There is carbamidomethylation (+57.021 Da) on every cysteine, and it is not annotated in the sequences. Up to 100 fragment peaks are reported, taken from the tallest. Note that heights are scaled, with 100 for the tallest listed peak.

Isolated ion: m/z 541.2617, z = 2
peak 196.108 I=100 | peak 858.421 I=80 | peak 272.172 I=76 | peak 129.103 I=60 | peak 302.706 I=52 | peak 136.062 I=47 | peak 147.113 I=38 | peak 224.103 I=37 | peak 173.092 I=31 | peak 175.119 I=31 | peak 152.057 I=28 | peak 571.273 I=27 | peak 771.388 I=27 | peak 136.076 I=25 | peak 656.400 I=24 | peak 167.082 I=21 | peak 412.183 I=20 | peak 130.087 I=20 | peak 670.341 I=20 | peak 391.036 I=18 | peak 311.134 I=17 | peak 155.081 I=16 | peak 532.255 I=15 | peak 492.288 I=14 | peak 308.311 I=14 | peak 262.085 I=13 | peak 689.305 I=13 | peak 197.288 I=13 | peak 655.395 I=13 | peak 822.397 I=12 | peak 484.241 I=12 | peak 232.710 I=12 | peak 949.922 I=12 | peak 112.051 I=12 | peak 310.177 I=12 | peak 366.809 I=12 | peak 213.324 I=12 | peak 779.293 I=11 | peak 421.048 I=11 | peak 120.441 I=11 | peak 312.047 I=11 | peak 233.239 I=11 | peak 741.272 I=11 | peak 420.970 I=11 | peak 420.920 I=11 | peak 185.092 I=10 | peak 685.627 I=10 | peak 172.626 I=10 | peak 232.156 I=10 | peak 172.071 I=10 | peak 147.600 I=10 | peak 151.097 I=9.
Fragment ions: y1 147.11, y2 310.18, y4 484.24, y5 571.27, y6 670.34, y7 771.39, y8 858.42, b3 224.10, b4 311.13, b5 412.18, y1-18 129.10, y1-17 130.09, a3 196.11, prec-18(2+) 532.26, immonium Y 136.08
Candidate: GS[-18.0106]PSTVSSSYK
Reliability: fair, 80%
Runners-up: GSPS[-18.0106]TVSSSYK (speculative, 10%)
These differ only in where the modification sits.
Protein match: Neurofilament medium polypeptide (NEFM, P07197)
Protein positions: 43-53

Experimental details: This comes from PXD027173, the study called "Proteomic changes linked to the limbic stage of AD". The sample derives from Homo sapiens. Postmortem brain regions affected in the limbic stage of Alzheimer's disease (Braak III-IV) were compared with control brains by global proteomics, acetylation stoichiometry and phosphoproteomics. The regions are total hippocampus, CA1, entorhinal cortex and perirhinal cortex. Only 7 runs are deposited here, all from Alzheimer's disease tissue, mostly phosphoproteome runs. Recorded for this sample: material: brain tissue, CA1 field of hippocampus; clinical group: Alzheimer's disease (Braak stage III-IV); extract: Fe(III)-IMAC phosphopeptide enrichment. Peptides were generated by digestion with trypsin. The fragmentation method was HCD, and the measurements were made on Q Exactive HF.